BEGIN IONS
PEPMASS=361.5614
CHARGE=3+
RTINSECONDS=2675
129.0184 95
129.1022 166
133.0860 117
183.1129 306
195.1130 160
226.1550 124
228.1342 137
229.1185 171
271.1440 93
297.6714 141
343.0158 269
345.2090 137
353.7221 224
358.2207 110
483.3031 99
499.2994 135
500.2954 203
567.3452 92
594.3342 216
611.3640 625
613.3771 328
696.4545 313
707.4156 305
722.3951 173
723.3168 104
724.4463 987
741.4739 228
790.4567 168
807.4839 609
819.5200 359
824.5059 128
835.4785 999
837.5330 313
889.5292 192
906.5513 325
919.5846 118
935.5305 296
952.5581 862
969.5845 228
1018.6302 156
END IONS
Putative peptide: IQRTPKIQV
Match probability: 99%
Molecular formula: C48H87N15O13 | Monoisotopic mass: 1081.6608 Da | Precursor error: +1.5 ppm | From protein: Beta-2-microglobulin (B2M, P61769) | Species: Homo sapiens | Precursor neutral mass: 1081.662 Da | Order not shown by the fragments: Q2-T4, P5-K6
Fragment annotation: y8 969.5845; b4 499.2994; b6 724.4463; b7 837.5330; b8(2+) 483.3031; y2-18 228.1342; y2-17 229.1185; y5-17 567.3452; y7-17 824.5059; y8-17 952.5581; b6-17 707.4156; b6-18(2+) 353.7221; b7-18 819.5200; a6 696.4545

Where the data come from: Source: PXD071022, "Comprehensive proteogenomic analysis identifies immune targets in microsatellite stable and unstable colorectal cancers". Origin (species): Homo sapiens. Recorded for this sample: material: primary tumor tissue (colon); clinical group: colorectal adenocarcinoma; extract: HLA class I peptides (W6/32 immunoprecipitation). Prep note: protease digestion skipped. The mass spectrometer used for acquisition was Orbitrap Ascend.